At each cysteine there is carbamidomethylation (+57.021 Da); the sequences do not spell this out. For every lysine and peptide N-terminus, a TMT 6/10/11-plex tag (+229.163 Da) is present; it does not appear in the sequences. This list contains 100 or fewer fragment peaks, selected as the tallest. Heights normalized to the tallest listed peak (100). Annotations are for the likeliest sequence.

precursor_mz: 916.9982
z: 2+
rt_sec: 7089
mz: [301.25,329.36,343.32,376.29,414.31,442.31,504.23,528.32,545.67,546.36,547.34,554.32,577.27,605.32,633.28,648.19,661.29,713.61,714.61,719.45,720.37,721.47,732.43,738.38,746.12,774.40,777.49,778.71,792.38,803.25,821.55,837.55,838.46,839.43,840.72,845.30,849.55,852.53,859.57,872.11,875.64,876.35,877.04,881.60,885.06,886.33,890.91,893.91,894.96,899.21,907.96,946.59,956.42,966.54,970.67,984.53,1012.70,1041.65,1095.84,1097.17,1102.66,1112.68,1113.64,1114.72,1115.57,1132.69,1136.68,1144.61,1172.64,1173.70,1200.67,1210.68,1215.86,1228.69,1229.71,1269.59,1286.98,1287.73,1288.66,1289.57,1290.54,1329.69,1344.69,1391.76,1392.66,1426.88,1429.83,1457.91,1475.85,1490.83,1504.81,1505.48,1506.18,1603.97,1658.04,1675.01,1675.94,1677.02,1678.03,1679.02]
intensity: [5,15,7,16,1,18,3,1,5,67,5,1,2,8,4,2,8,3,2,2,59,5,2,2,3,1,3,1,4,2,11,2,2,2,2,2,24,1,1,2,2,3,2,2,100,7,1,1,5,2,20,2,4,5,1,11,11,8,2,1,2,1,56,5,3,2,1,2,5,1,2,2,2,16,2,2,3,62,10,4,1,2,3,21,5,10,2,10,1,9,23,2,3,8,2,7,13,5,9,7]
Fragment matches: 376.29 (y1), 546.36 (y3), 792.38 (y5), 849.55 (y6), 1012.70 (y7), 1113.64 (y8), 1228.69 (y9), 1391.76 (y10), 1504.81 (y11), 329.36 (b1), 442.31 (b2), 605.32 (b3), 720.37 (b4), 821.55 (b5), 984.53 (b6), 1041.65 (b7), 1172.64 (b8), 1287.73 (b9), 1344.69 (b10), 1457.91 (b11), 966.54 (b6-18), 1269.59 (b9-18), 301.25 (a1), 1429.83 (a11), 907.96 (parent-18(2+)), 547.34 (y3+i), 721.47 (b4+i), 1114.72 (y8+i), 1173.70 (b8+i), 1229.71 (y9+i), 1288.66 (b9+i), 1392.66 (y10+i)
Candidate sequences:
1. VIYDTYGMDGLK (near certain, 99%)
Molecular formula: C78[13C]8H135N15[15N]2O24S
Calculated mass: 1831.9796 Da
Precursor mass error: +1.2 ppm
Matched intensity: 62%
Bonds covered: 11 of 11
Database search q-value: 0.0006
Species: Paratrimastix pyriformis
Residues whose order the peaks leave open: none

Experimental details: The sample under study is from Paratrimastix pyriformis. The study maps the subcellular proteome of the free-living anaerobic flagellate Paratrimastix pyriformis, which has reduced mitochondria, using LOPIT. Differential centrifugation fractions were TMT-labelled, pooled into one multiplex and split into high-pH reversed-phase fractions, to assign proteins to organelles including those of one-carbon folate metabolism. Sample details: material: cells; tmt channels: differential centrifugation subcellular fractions (LOPIT). Protein digestion was performed with trypsin. Precursors were fragmented using CID; instrument: Orbitrap Fusion. The fragment scans are low resolution (about ±0.5 m/z).